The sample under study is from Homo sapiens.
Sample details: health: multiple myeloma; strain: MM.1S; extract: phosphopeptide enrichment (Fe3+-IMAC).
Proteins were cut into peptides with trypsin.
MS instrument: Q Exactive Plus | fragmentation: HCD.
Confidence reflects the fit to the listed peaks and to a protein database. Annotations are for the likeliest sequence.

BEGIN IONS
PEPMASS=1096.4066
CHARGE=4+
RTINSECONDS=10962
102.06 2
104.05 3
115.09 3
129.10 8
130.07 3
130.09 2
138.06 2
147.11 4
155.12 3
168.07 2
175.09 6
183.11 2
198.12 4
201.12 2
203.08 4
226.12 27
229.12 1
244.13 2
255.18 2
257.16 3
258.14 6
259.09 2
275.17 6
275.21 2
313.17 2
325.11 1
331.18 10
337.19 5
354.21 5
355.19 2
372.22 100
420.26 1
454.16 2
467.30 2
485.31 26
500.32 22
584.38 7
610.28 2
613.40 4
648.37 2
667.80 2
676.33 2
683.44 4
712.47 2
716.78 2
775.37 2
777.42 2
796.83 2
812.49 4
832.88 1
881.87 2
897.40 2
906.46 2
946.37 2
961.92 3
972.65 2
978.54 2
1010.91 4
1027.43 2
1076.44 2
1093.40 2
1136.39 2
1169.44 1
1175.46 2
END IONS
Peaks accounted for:
  147.11 y1+ +K
  275.17 y2+ +Q
  372.22 y3+ +P
  485.31 y4+ +I
  584.38 y5+ +V
  683.44 y6+ +V
  812.49 y7+ +E
  331.18 b3+ +KMA
  978.54 b9+
  676.33 b12++ +EED
  881.87 b15++ +S(ph)ED
  1010.91 b17++ +EE
  129.10 y1-H2O+
  130.09 y1-NH3+
  257.16 y2-H2O+
  258.14 y2-NH3+
  354.21 y3-H2O+
  355.19 y3-NH3+
  467.30 y4-H2O+
  313.17 b3-H2O+
  775.37 b14-H3PO4++
  832.88 b15-H3PO4++
  897.40 b16-H3PO4++
  961.92 b17-H3PO4++
  1027.43 b18-H3PO4++
  1175.46 b20-H3PO4++
  175.09 int MA-CO
  198.12 int PQ-CO
  201.12 int EV-CO
  203.08 int MA
  226.12 int PQ
  229.12 int EV
  259.09 int EE
  420.26 int PPPK
  648.37 int PPPKEV
  102.06 E immonium
  104.05 M immonium
Peptide: KMAPPPKEVEEDS(ph)EDEEMS(ph)EDEEDDS(ph)S(ph)GEEVVIPQK
Certainty: 0.85
Monoisotopic mass: 4381.5906 Da
Precursor error: +1.5 ppm
Share of listed intensity explained: 77%
Source protein: Nucleolin (NCL, P19338)
Residues: 16-51
Species: Homo sapiens
Order taken from the database: K1-A3, P4-V9, E10-D12, S13-D15, M18-E29